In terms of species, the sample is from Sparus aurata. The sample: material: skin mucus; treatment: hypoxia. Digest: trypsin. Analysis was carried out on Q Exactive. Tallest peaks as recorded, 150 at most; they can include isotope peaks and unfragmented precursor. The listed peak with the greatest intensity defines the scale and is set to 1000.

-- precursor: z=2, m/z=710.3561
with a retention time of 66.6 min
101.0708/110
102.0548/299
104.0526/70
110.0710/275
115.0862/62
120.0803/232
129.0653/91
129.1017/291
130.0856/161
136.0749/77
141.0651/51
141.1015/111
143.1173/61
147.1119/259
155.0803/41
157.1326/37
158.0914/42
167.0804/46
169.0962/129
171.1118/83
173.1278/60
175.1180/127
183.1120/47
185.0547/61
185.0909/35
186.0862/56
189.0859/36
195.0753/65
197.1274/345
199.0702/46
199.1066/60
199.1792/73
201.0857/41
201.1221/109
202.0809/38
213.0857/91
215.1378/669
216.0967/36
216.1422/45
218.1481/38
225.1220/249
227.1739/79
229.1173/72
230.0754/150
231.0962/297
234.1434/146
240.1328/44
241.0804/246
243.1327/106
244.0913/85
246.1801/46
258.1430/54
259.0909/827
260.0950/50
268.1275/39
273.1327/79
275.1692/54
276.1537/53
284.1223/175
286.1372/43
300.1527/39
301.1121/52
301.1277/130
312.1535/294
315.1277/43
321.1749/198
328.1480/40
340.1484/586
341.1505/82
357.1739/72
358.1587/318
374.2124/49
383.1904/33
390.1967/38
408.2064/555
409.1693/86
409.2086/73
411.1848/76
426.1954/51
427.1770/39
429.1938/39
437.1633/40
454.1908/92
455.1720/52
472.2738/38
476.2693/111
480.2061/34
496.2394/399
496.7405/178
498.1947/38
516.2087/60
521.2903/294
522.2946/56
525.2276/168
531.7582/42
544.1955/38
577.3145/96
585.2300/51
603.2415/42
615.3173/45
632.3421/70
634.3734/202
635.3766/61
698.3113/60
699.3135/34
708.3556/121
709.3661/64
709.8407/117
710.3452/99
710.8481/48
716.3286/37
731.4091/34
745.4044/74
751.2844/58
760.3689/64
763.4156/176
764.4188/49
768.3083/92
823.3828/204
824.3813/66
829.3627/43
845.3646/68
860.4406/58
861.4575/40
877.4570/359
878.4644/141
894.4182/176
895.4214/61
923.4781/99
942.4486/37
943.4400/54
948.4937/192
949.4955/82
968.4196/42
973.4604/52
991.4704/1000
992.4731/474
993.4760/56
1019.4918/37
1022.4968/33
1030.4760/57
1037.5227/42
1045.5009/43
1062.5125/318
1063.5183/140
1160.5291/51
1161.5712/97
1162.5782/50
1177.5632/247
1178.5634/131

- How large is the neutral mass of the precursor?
  It is 1418.698 Da, since (m/z − 1.00728) × 2 gives that value.

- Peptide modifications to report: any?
  Nope.

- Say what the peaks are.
  147.11 -> y(1) +K; 234.14 -> y(2) +S; 321.17 -> y(3) +S; 408.21 -> y(4) +S; 521.29 -> y(5) +L; 634.37 -> y(6) +L; 763.42 -> y(7) +E; 877.46 -> y(8) +N; 948.49 -> y(9) +A; 1177.56 -> y(11) +DN; 243.13 -> b(2) +EL; 358.16 -> b(3) +D; 129.10 -> y(1)-H2O; 130.09 -> y(1)-NH3; 390.20 -> y(4)-H2O; 745.40 -> y(7)-H2O; 1045.50 -> y(10)-NH3; 1160.53 -> y(11)-NH3; 225.12 -> b(2)-H2O; 340.15 -> b(3)-H2O; 454.19 -> b(4)-H2O; 455.17 -> b(4)-NH3; 525.23 -> b(5)-H2O; 768.31 -> b(7)-H2O; 102.05 -> a(1); 215.14 -> a(2); 710.35 -> prec²⁺; 301.11 -> DNA internal; 315.13 -> ANE internal; 357.17 -> NEL internal; 216.14 -> a(2)+i; 341.15 -> b(3)-H2O+i; 409.21 -> y(4)+i; 522.29 -> y(5)+i; 635.38 -> y(6)+i; 710.85 -> prec²⁺+i; 764.42 -> y(7)+i; 878.46 -> y(8)+i; 949.50 -> y(9)+i; 1178.56 -> y(11)+i

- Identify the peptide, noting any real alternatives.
  1) ELDNANELLSSSK [90%]
Probably mixed in: EEVAPADMTSLEK, charge 2, m/z 710.33; its peaks: 259.09 -> b(2); 276.15 -> y(2); 429.19 -> b(4); 476.27 -> y(4); 577.31 -> y(5); 708.36 -> y(6); 823.38 -> y(7); 894.42 -> y(8); 991.47 -> y(9); 1062.51 -> y(10); 1161.57 -> y(11)